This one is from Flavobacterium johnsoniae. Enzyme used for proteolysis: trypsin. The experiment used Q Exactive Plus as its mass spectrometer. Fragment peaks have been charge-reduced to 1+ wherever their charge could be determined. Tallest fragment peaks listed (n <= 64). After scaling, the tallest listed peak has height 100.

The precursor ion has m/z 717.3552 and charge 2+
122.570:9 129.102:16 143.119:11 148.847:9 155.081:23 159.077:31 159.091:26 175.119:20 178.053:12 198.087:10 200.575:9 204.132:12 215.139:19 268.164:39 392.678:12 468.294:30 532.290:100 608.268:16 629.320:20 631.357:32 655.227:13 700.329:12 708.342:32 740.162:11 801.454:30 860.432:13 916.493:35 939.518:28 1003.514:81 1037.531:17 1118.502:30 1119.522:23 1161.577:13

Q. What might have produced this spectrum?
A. GTNGTSN(deam)GIVPM(ox)LR (high)

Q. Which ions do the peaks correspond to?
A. 159.077 is b2 | 175.119 is y1 | 468.294 is y4-CH4SO | 532.290 is y4 | 629.320 is y12-H2O 2+ | 631.357 is y5 | 708.342 is precursor-H2O 2+ | 801.454 is y7 | 916.493 is y8 | 939.518 is y9-CH4SO | 1003.514 is y9 | 1161.577 is y11

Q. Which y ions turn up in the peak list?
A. y1, y4, y5, y7, y8, y9 and y11.

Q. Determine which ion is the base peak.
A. mz=532.290; ion=y4; description=the last 4 residues (PMLR), charge 1+

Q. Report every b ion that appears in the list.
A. b2.